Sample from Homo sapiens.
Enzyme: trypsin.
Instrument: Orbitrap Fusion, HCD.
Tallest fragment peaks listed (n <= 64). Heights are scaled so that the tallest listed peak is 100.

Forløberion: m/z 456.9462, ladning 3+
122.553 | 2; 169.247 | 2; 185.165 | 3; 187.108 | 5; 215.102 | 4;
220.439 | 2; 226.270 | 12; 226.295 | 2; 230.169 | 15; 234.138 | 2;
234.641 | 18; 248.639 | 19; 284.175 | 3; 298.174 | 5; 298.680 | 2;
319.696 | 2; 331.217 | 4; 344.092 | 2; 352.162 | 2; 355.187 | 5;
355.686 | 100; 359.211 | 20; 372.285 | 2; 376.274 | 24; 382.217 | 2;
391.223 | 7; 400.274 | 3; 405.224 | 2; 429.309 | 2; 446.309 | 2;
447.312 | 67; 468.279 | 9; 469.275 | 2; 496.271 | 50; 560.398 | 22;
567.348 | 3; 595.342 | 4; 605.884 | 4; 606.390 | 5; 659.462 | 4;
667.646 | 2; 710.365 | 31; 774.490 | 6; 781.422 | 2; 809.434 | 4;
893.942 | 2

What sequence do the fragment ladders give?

Precursor neutral mass is 1367.817 Da (m/z 456.9462, charge state 3+).

With water plus a proton (19.018) as the starting point, the y ladder from the C-terminus reads:
y1 376.274: +357.256 = K(+229.16)
y2 447.312: +71.038 = A
y3 560.398: +113.086 = L/I
y4 659.462: +99.064 = V
y5 774.490: +115.028 = D
From: last y ion; to: whole peptide (MH+); difference: 594.33 = unidentified residues

b ladder from the N-terminus, baseline proton = 1.007:
b1 359.211: +358.204 = E with the terminal +229.16
b2 496.271: +137.060 = H
b3 595.342: +99.071 = V
b4 710.365: +115.023 = D
b5 809.434: +99.069 = V
How far from the last b ion to MH+ minus water? 541.38 = unidentified residues

Match = [+229.1629]-EHVDVIAK[+229.1629], mass (calc.) = 1367.818 Da. Caveat: nothing in these steps tells L from I.

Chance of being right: 99%
Peak identities: {"187.108": "internal VD-CO", "215.102": "internal VD", "230.169": "whole tag", "248.639": "b_2++", "298.174": "b_3++", "331.217": "a_1", "352.162": "internal HVD", "355.686": "b_4++", "359.211": "b_1", "376.274": "y_1", "405.224": "b_5++", "447.312": "y_2", "468.279": "a_2", "496.271": "b_2", "560.398": "y_3", "567.348": "a_3", "595.342": "b_3", "659.462": "y_4", "710.365": "b_4", "774.490": "y_5", "809.434": "b_5"}